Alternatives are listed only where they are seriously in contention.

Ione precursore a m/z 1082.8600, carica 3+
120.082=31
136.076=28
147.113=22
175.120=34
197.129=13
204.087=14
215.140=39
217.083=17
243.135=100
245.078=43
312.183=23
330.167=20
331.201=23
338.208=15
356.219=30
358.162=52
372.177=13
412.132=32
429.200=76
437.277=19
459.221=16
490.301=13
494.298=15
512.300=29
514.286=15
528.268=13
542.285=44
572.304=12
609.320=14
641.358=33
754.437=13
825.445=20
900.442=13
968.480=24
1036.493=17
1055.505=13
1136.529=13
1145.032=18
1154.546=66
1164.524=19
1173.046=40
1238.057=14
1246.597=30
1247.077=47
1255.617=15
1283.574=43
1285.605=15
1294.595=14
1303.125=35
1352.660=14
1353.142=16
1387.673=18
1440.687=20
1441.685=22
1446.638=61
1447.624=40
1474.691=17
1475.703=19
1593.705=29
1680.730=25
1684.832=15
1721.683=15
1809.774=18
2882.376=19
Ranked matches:
#1 DEIALVLFGTDGTDNPLSGGDQYQNITVHR at M+1 | 0.90
Modified residues: none
Chemical formula: C140H217N39O50
Cleavages seen: 14 of 29
Protein match: X-ray repair cross-complementing protein 5 (XRCC5, P13010)
Location: 52-81
Precursor neutral mass: 3245.558 Da (M+1 peak)
Order not shown by the fragments: D1-E2, G9-D11, G12-N15, P16-L17, G19-I26, T27-V28
Assigned peaks: 243.135 [internal-EI], 429.200 [b4], 358.162 [b3], 542.285 [b5], 245.078 [b2], 1173.046 [y22++], 215.140 [internal-IT], 1303.125 [y24++], 175.120 [y1], 641.358 [b6], 120.082 [Imm-F], 1246.597 [y23++], 512.300 [y4], 136.076 [Imm-Y], 312.183 [y2], 330.167 [a3], 1164.524 [y22-NH3++], 1475.703 [y13 13C], 1387.673 [y12], 217.083 [a2], 1036.493 [y19++], 1474.691 [y13], 1255.617 [y10-H2O], 514.286 [a5], 1684.832 [y15], 1352.660 [y25++], 1294.595 [y24-NH3++], 1238.057 [y23-NH3++], 754.437 [b7], 197.129 [internal-IT-H2O]

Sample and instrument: The sample under study is from Homo sapiens. Conditions of this sample: material: cells; extract: HLA class I bound peptides (immunoprecipitation); fraction: SCX fraction 1. These are HCD spectra.